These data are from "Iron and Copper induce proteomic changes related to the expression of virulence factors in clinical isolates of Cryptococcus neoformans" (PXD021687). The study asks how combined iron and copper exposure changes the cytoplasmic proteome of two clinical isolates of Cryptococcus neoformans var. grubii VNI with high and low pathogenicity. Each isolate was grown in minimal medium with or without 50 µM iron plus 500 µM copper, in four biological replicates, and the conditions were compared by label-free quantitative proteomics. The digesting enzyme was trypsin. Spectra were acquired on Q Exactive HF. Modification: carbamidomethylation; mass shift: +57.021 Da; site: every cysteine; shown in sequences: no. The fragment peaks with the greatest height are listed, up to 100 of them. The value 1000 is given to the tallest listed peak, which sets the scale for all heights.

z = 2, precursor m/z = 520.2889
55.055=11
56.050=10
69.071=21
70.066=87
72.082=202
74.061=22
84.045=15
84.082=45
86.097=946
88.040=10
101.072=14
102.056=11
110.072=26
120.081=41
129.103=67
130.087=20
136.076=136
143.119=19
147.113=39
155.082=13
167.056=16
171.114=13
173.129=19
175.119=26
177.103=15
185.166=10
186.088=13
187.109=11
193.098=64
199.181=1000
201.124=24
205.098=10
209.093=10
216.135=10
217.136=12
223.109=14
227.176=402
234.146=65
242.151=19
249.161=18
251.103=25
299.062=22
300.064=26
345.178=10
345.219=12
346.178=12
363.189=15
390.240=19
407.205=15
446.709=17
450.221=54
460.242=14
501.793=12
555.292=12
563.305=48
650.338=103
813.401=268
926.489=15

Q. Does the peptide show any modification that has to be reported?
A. No, nothing to report.

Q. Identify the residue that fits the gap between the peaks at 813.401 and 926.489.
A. The gap is 113.088, which matches leucine or isoleucine (L/I), residue mass 113.084.

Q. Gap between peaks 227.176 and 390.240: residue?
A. A residue mass of 163.063, that of tyrosine (Y), matches the observed gap of 163.064.

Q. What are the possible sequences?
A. IIYSLSESK (prob. 99%)

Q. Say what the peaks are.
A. a2 (199.181), L/I immonium (86.097), b2 (227.176), y7 (813.401), Y immonium (136.076), y6 (650.338), y1-18 (129.103), y2 (234.146), y4 (450.221), y5 (563.305), K-17 immonium (84.082), y1 (147.113), YS internal (251.103), SL internal (201.124), y1-17 (130.087), SL-28 internal (173.129), b3 (390.240), y8 (926.489), E-18 immonium (84.045), y7^2 (407.205), y3 (363.189), YS-28 internal (223.109), E immonium (102.056), y2-18 (216.135), y3-18 (345.178)

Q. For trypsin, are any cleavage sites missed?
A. Zero missed sites.

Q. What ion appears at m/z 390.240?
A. The peak at m/z 390.240 is assigned to b3, which represents the first 3 residues (IIY), charge 1+.